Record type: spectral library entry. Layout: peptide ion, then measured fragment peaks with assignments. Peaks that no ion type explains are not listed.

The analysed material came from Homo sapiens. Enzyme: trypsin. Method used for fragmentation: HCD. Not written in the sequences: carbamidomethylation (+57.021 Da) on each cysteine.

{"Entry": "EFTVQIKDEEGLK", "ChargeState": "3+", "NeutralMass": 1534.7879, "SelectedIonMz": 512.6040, "mzs": [521.778, 630.346, 521.283, 173.129, 579.822, 120.081, 530.288, 129.102, 249.123, 818.425, 690.330, 147.113, 360.155, 201.123, 466.258, 931.508, 409.716, 259.107, 329.182, 228.134, 317.218, 130.086, 1059.569, 446.261, 575.302, 214.155, 621.837, 401.203, 672.323, 703.884, 621.341, 1042.547, 277.119, 242.150, 459.223, 242.187], "intensities": [100, 88, 76, 61, 54, 48, 45, 32, 30, 30, 27, 24, 23, 23, 21, 19, 17, 14, 13, 12, 11, 10, 9, 8, 7, 7, 6, 6, 6, 6, 4, 4, 4, 4, 4, 3], "ann": ["y9-NH3++", "y11++", "y9-H2O++", "internal TV-CO", "y10++", "immonium F", "y9++", "y1-H2O", "a2", "y7", "y6", "y1", "b3-H2O", "internal TV", "y8++", "y8", "y7++", "b2-H2O", "internal TVQ", "internal VQ", "y3", "y1-NH3", "y9", "y4", "y5", "internal QI-CO", "y11-NH3++", "y7-NH3++", "y6-H2O", "y12++", "y11-H2O++", "y9-NH3", "b2", "internal QI", "b4-H2O", "y2-H2O"]}
Match confidence: 99%

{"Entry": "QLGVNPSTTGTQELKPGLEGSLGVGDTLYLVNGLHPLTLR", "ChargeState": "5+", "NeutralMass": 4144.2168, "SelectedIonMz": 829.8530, "mzs": [892.000, 891.499, 599.388, 969.545, 698.911, 129.102, 698.410, 1020.597, 736.448, 560.337, 616.878, 512.284, 1039.033, 1119.667, 863.490, 754.952, 136.076, 941.535, 381.212, 862.991, 906.555, 214.155, 1232.752, 495.258, 941.035, 242.150, 805.982, 1133.095, 1048.033, 805.475, 398.244, 510.804, 157.097, 1426.730, 882.492, 277.155, 1124.590, 397.209, 175.119, 1396.816, 1184.601, 494.274, 271.140, 797.425, 898.463, 955.481, 961.035, 1395.807], "intensities": [100, 83, 60, 56, 47, 44, 42, 35, 31, 24, 24, 24, 23, 22, 20, 20, 19, 19, 18, 17, 17, 16, 16, 15, 15, 14, 14, 14, 13, 12, 12, 12, 12, 11, 11, 10, 10, 9, 9, 9, 9, 9, 9, 9, 9, 9, 9, 8], "ann": ["y16++ M+1", "y16++", "y5", "y18++", "y12++ M+1", "internal GV-CO", "y12++", "y9", "y6", "y10++", "y11++", "b5", "b21-H2O++", "y10", "y15++ M+1", "y13++", "immonium Y", "y17++ M+1", "b4-NH3", "y15++", "y8", "a2", "y11", "b5-NH3", "y17++", "b2", "y14++ M+1", "b23++", "b21++", "y14++", "b4", "y9++", "internal GV", "b14", "y16-H2O++", "internal LY", "b23-NH3++", "internal PGLE", "y1", "y12 M+1", "b12", "b5-H2O", "internal GVN", "b8", "b9", "b10", "y18-NH3++", "y12"]}
Match confidence: 99%

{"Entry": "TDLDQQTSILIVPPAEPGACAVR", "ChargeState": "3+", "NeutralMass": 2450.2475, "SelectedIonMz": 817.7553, "mzs": [562.779, 1124.552, 730.365, 1027.500, 1115.562, 1002.471, 984.462, 1097.546, 230.113, 101.071, 1210.630, 871.372, 514.251, 298.139, 930.454, 169.097, 701.310, 889.390, 227.103, 1228.631, 713.345, 199.180, 217.082, 266.149, 197.128, 175.119, 859.415, 227.175, 802.360, 1223.603, 102.055], "intensities": [100, 86, 24, 22, 20, 16, 15, 11, 9, 8, 7, 7, 6, 5, 5, 5, 5, 5, 5, 5, 5, 5, 4, 4, 4, 4, 4, 3, 3, 3, 3], "ann": ["y11++", "y11", "y7", "y10", "b10", "b9", "b9-H2O", "b10-H2O", "internal QT", "immonium Q", "b11-H2O", "b8-H2O", "y10++", "internal PAE", "y9", "internal PA", "b6", "b8", "internal EP", "b11", "y7-NH3", "internal IL-CO", "b2", "internal PPA", "internal VP", "y1", "y8", "internal IL", "b7", "y12", "immonium E"]}
Match confidence: 99%